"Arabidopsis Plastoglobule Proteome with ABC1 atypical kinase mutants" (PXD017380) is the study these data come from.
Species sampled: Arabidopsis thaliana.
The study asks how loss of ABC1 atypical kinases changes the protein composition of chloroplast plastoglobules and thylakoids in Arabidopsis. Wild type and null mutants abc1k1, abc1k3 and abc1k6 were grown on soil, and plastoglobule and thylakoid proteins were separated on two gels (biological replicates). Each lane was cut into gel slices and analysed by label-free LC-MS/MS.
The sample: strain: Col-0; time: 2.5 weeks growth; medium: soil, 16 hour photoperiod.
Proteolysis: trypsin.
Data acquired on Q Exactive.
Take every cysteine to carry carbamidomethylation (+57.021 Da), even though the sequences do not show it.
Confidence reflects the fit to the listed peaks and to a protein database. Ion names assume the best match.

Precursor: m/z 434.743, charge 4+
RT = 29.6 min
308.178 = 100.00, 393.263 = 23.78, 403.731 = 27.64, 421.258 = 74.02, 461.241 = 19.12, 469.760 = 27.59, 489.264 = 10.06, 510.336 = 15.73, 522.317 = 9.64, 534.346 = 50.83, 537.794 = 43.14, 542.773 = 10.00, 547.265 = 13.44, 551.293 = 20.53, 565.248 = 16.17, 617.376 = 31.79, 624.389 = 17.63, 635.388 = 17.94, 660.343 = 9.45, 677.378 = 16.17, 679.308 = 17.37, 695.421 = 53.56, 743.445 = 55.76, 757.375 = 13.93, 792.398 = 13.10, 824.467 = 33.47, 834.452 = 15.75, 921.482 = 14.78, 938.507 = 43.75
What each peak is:
510.34 y4+
624.39 y5+
695.42 y6+
824.47 y7+
938.51 y8+
469.76 y8++
551.29 y9++
308.18 b3+
421.26 b4+
534.35 b5+
635.39 b6+
403.73 y7-H2O++
921.48 y8-NH3+
461.24 y8-NH3++
542.77 y9-NH3++
617.38 b6-H2O+
393.26 a4+
Likeliest peptide: VHAILTYNEANHLIK
Reliability: 0.99
Also possible: none in contention
Modifications: none | Calculated monoisotopic mass: 1734.9417 Da | Share of listed intensity explained: 71% | Bonds covered: 9 of 14 | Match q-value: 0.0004 | Neutral mass: 1734.943 Da | Order not shown by the fragments: V1-A3, H12-K15